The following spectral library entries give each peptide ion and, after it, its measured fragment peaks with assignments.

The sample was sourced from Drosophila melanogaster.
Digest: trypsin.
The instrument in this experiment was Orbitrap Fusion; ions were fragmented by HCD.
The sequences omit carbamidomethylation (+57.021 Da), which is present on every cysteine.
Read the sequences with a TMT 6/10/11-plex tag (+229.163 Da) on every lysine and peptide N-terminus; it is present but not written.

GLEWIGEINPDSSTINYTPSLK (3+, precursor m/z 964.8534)
(136.076,13%) [immonium Y]
(143.118,40%)
(185.092,6%) [int. PS]
(187.071,8%) [int. GE]
(188.139,8%)
(213.087,25%) [int. PD]
(227.964,8%)
(228.134,12%) [int. IN]
(230.169,23%) [whole tag]
(240.134,8%)
(282.108,7%) [int. PDS-H2O]
(300.119,20%) [int. PDS]
(300.155,6%) [int. IGE]
(331.142,12%)
(351.129,7%)
(369.140,8%)
(376.275,39%) [y1]
(400.276,8%) [b2]
(452.177,12%)
(470.189,8%)
(489.359,15%) [y2]
(529.318,31%) [b3]
(576.392,13%) [y3]
(673.444,100%) [y4]
(687.403,8%) [a4]
(715.397,41%) [b4]
(774.492,29%) [y5]
(828.481,33%) [b5]
(885.503,18%) [b6]
(937.554,10%) [y6]
(938.557,11%) [y6 iso1]
(986.551,12%) [a7]
(1014.545,50%) [b7]
(1015.548,52%) [b7 iso1]
(1051.598,19%) [y7]
(1127.628,21%) [b8]
(1128.631,28%) [b8 iso1]
(1241.671,32%) [b9]
(1242.674,38%) [b9 iso1]
(1454.757,7%)
Confidence: 90%

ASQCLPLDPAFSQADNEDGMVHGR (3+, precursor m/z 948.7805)
(110.071,19%) [immonium H]
(120.081,16%) [immonium F]
(141.102,12%) [int. PA-CO]
(169.097,21%) [int. PA]
(194.716,10%)
(227.963,54%)
(230.170,61%) [whole tag]
(232.140,23%) [y2]
(259.092,18%)
(267.166,16%)
(287.087,22%)
(309.353,10%)
(326.171,39%) [int. PLD]
(352.172,11%) [y3-NH3]
(369.199,11%) [y3]
(416.129,26%)
(468.269,16%) [y4]
(503.798,11%)
(515.198,14%)
(516.296,16%) [b3]
(585.320,18%)
(639.300,16%) [y6-NH3]
(648.330,12%) [a4]
(656.332,56%) [y6]
(662.854,10%)
(676.327,85%) [b4]
(724.364,10%)
(730.326,10%)
(748.383,12%)
(761.417,34%) [a5]
(771.358,11%) [y7]
(789.412,100%) [b5]
(835.731,10%)
(876.965,12%)
(1114.578,55%) [b8]
(1129.468,16%) [y10]
(1200.505,12%) [y11]
(1415.598,22%) [y13]
(1455.239,12%)
(1503.011,11%)
Confidence: 99%